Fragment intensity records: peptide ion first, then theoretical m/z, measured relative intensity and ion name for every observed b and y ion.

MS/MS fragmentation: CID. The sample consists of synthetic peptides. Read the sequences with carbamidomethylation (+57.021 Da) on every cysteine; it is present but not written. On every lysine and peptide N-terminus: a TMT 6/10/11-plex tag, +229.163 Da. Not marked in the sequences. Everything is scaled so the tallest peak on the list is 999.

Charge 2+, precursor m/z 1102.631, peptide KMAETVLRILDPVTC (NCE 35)
587.428	10	b1
694.428	30	b8(2+)
750.970	20	b9(2+)
807.513	40	b10(2+)
865.026	999	b11(2+)
918.548	20	b4
963.087	20	b13(2+)
1013.610	30	b14(2+)
1729.045	30	b11

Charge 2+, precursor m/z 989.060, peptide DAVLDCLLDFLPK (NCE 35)
345.197	130	b1
376.276	90	y1
416.234	170	b2
473.328	819	y2
515.303	300	b3
586.413	90	y3
628.387	270	b4
733.481	420	y4
743.414	999	b5
816.965	20	y12(2+)
848.508	120	y5
903.444	130	b6
961.592	460	y6
1016.528	80	b7
1074.676	60	y7
1129.612	110	b8
1234.707	599	y8
1244.639	440	b9
1349.734	260	y9
1391.708	150	b10
1462.818	110	y10
1504.792	330	b11
1561.886	20	y11
1632.923	50	y12

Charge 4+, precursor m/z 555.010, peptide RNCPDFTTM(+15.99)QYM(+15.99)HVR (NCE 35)
175.119	125	y1
274.187	125	y2
361.176	125	y5(2+)
411.246	375	y3
436.716	874	b5(2+)
487.548	125	y11(3+)
498.723	125	y7(2+)
500.314	125	b2
510.250	250	b6(2+)
519.899	874	y12(3+)
549.247	250	y8(2+)
560.774	250	b7(2+)
611.298	624	b8(2+)
648.618	250	b13(3+)
660.345	125	b3
673.305	375	y10(2+)
681.641	500	b14(3+)
684.816	375	b9(2+)
721.345	250	y5
748.845	999	b10(2+)
830.376	125	b11(2+)
849.404	250	y6

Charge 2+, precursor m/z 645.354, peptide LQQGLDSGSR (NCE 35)
319.172	10	y3
343.254	90	b1
406.204	999	y4
471.313	100	b2
521.231	30	y5
599.371	80	b3
634.315	10	y6
656.393	40	b4
691.337	60	y7
769.477	80	b5
819.396	40	y8
884.504	979	b6
947.454	90	y9
971.536	40	b7
1028.557	30	b8
1115.589	50	b9

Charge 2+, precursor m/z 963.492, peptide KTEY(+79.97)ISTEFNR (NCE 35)
289.162	50	y2
377.180	30	y6(2+)
433.722	30	y7(2+)
436.230	549	y3
565.273	310	y4
587.428	999	b1
630.836	100	b6(2+)
666.321	250	y5
670.282	230	y10(2+)
681.360	30	b7(2+)
688.476	270	b2
745.881	160	b8(2+)
753.353	460	y6
817.518	599	b3
819.415	100	b9(2+)
866.437	190	y7
876.437	579	b10(2+)
1060.548	150	b4
1109.466	440	y8
1173.632	270	b5
1238.509	190	y9
1260.664	20	b6
1339.557	619	y10
1361.712	40	b7
1490.754	300	b8
1637.823	140	b9
1751.866	270	b10

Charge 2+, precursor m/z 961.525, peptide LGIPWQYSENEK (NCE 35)
343.254	80	b1
376.276	60	y1
400.276	270	b2
505.318	20	y2
513.360	480	b3
619.361	60	y3
705.349	30	y9(2+)
748.404	20	y4
761.891	10	y10(2+)
796.492	30	b5
835.436	110	y5
924.550	70	b6
998.499	110	y6
1087.614	50	b7
1126.558	50	y7
1174.646	20	b8
1303.688	60	b9
1312.637	30	y8
1409.690	999	y9
1417.731	20	b10
1522.774	20	y10
1546.774	60	b11
1579.795	100	y11

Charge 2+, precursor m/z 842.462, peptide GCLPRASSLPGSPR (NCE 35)
272.172	53	y2
287.192	39	b1
359.204	26	y3
416.225	13	y4
447.222	263	b2
513.278	289	y5
514.286	66	y10(2+)
529.784	66	b8(2+)
560.306	237	b3
562.812	118	y11(2+)
586.326	79	b9(2+)
619.354	105	y12(2+)
626.362	105	y6
634.853	66	b10(2+)
657.359	26	b4
663.364	92	b11(2+)
699.370	39	y13(2+)
706.880	289	b12(2+)
713.394	105	y7
755.406	315	b13(2+)
800.426	223	y8
813.460	999	b5
871.463	197	y9
884.497	26	b6
971.529	53	b7
1027.564	13	y10
1058.561	92	b8
1124.617	79	y11
1171.646	408	b9
1237.701	13	y12
1268.698	13	b10
1325.720	79	b11
1412.752	197	b12
1509.805	158	b13

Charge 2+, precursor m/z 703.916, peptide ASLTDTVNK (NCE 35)
301.207	120	b1
376.276	150	y1
388.239	190	b2
490.319	250	y2
501.323	200	b3
589.387	220	y3
602.371	130	b4
690.435	949	y4
717.398	999	b5
805.462	190	y5
818.446	120	b6
906.509	380	y6
917.514	180	b7
1019.593	170	y7
1031.557	160	b8
1106.625	290	y8

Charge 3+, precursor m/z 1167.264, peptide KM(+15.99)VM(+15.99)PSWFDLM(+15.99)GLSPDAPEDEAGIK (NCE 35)
376.276	130	y1
489.360	40	y2
490.787	40	b4(2+)
544.295	70	y8(2+)
546.381	130	y3
579.814	40	y9(2+)
587.428	20	b1
617.418	80	y4
675.869	60	b7(2+)
685.854	110	y11(2+)
729.370	90	y12(2+)
734.464	20	b2
746.461	170	y5
749.404	40	b8(2+)
806.917	310	b9(2+)
814.422	20	y14(2+)
861.488	50	y6
863.459	100	b10(2+)
887.940	30	y15(2+)
936.977	130	b11(2+)
965.487	60	b12(2+)
980.567	90	b4
990.531	340	y7
1001.996	80	y17(2+)
1022.030	519	b13(2+)
1065.546	909	b14(2+)
1075.530	30	y18(2+)
1087.583	569	y8
1114.072	80	b15(2+)
1171.585	20	b16(2+)
1207.104	220	b17(2+)
1255.630	30	b18(2+)
1260.612	50	y21(2+)
1273.647	70	y10
1320.152	50	b19(2+)
1334.130	10	y22(2+)
1350.731	60	b7
1370.700	999	y11
1377.665	70	b20(2+)
1442.186	40	b21(2+)
1457.732	509	y12
1477.705	60	b22(2+)
1497.800	60	b8
1506.216	50	b23(2+)
1562.758	190	b24(2+)
1570.816	30	y13
1612.827	20	b9
1627.838	170	y14
1725.911	40	b10
1774.873	20	y15
1872.946	40	b11
1887.957	30	y16

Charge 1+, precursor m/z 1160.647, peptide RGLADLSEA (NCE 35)
386.271	40	b1
556.377	20	b3
627.414	60	b4
742.441	999	b5
855.525	40	b6
942.557	30	b7
1071.600	260	b8

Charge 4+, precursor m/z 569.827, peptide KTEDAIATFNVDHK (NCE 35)
257.171	410	y2(2+)
294.218	20	b1(2+)
314.684	190	y3(2+)
330.185	20	y6(3+)
344.742	10	b2(2+)
363.868	30	y7(3+)
364.219	100	y4(2+)
376.276	460	y1
387.547	10	y8(3+)
409.263	90	b3(2+)
421.240	100	y5(2+)
466.776	689	b4(2+)
487.263	10	y11(3+)
494.774	50	y6(2+)
502.295	130	b5(2+)
513.335	599	y2
530.277	20	y12(3+)
545.298	110	y7(2+)
558.837	519	b6(2+)
563.960	10	y13(3+)
580.817	40	y8(2+)
587.428	10	b1
594.355	340	b7(2+)
628.362	480	y3
634.344	270	b13(3+)
637.359	280	y9(2+)
644.879	370	b8(2+)
672.877	170	y10(2+)
718.414	240	b9(2+)
727.430	120	y4
730.391	60	y11(2+)
775.435	999	b10(2+)
824.969	100	b11(2+)
841.473	40	y5
845.436	20	y13(2+)
882.483	579	b12(2+)
932.545	20	b4
1116.667	20	b6
1187.704	10	b7

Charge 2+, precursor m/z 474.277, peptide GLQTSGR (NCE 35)
175.119	452	y1
210.614	32	y4(2+)
232.140	116	y2
274.643	21	y5(2+)
287.192	242	b1
319.172	179	y3
331.185	42	y6(2+)
400.276	515	b2
420.220	347	y4
528.334	999	b3
548.279	263	y5
629.382	715	b4
661.363	252	y6
716.414	715	b5
773.435	915	b6